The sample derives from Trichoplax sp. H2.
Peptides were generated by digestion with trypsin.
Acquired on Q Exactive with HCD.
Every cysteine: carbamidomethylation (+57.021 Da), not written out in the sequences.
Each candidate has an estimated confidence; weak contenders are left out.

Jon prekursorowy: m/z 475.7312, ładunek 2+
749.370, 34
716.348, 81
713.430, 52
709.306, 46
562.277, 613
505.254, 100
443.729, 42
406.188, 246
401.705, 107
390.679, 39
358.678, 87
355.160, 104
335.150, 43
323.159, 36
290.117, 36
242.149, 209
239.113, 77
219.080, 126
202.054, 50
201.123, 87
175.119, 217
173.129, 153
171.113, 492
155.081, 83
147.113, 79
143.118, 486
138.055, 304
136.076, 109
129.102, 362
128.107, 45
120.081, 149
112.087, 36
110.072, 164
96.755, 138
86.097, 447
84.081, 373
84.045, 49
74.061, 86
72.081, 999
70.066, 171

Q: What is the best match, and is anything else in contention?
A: VAAM(+15.99)GVACR (0.99)

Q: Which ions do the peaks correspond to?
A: 72.081 [V immonium], 562.277 [y(5)], 171.113 [b(2)], 143.118 [a(2)], 406.188 [y(3)], 175.119 [y(1)], 242.149 [b(3)], 219.080 [int. AM(+15.99)], 355.160 [y(6)(2+)], 505.254 [y(4)], 358.678 [y(7)-CH4SO(2+)], 716.348 [y(7)-CH4SO], 709.306 [y(6)], 335.150 [y(2)], 443.729 [parent-CH4SO(2+)], 390.679 [y(7)(2+)], 323.159 [y(6)-CH4SO(2+)], 290.117 [int. AAM(+15.99)], 112.087 [R-NH3 immonium]

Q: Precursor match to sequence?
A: The computed m/z is 475.7310; the error is therefore +0.5 ppm.